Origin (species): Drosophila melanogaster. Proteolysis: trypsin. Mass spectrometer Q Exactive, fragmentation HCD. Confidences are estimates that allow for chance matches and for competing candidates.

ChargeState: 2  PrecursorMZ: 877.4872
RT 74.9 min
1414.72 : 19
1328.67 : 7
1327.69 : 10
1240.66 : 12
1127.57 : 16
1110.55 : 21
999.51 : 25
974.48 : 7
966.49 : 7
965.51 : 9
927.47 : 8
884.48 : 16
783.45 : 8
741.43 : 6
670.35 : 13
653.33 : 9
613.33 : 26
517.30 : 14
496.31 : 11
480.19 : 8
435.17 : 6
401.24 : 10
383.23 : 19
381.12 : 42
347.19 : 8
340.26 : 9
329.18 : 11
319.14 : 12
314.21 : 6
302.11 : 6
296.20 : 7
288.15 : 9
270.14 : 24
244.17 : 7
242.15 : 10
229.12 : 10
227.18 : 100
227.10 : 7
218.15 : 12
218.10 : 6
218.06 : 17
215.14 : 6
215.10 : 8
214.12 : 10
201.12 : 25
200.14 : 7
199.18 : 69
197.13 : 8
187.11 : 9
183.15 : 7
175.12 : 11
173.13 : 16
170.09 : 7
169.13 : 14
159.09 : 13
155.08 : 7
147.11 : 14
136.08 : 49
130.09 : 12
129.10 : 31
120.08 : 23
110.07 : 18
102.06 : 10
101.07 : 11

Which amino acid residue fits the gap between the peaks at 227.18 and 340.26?
The interval measures 113.08 and matches leucine or isoleucine (L/I), residue mass 113.08.

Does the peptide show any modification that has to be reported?
Yes - oxidation on H11.

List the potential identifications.
ILISSLQDTLH(+15.99)GIEAK, probability 0.90

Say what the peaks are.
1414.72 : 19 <y13>
1328.67 : 7 <unknown>
1327.69 : 10 <y12>
1240.66 : 12 <y11>
1127.57 : 16 <y10>
1110.55 : 21 <y10-NH3>
999.51 : 25 <y9>
974.48 : 7 <unknown>
966.49 : 7 <unknown>
965.51 : 9 <unknown>
927.47 : 8 <unknown>
884.48 : 16 <y8>
783.45 : 8 <unknown>
741.43 : 6 <unknown>
670.35 : 13 <y6>
653.33 : 9 <y6-NH3>
613.33 : 26 <unknown>
517.30 : 14 <y5>
496.31 : 11 <b5-H2O>
480.19 : 8 <unknown>
435.17 : 6 <unknown>
401.24 : 10 <internal LISS>
383.23 : 19 <unknown>
381.12 : 42 <unknown>
347.19 : 8 <y3>
340.26 : 9 <b3>
329.18 : 11 <y3-H2O>
319.14 : 12 <unknown>
314.21 : 6 <internal LIS>
302.11 : 6 <unknown>
296.20 : 7 <internal LIS-H2O>
288.15 : 9 <internal ISS>
270.14 : 24 <internal ISS-H2O>
244.17 : 7 <unknown>
242.15 : 10 <internal LQ>
229.12 : 10 <unknown>
227.18 : 100 <b2>
227.10 : 7 <unknown>
218.15 : 12 <y2>
218.10 : 6 <unknown>
218.06 : 17 <unknown>
215.14 : 6 <internal TL>
215.10 : 8 <unknown>
214.12 : 10 <unknown>
201.12 : 25 <y2-NH3>
200.14 : 7 <y2-H2O>
199.18 : 69 <a2>
197.13 : 8 <internal TL-H2O>
187.11 : 9 <unknown>
183.15 : 7 <unknown>
175.12 : 11 <unknown>
173.13 : 16 <unknown>
170.09 : 7 <unknown>
169.13 : 14 <unknown>
159.09 : 13 <unknown>
155.08 : 7 <unknown>
147.11 : 14 <y1>
136.08 : 49 <unknown>
130.09 : 12 <y1-NH3>
129.10 : 31 <y1-H2O>
120.08 : 23 <unknown>
110.07 : 18 <H immonium>
102.06 : 10 <E immonium>
101.07 : 11 <Q immonium>

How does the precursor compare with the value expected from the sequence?
The m/z calculates to 877.4884, so the error is -1.3 ppm.

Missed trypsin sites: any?
There are none.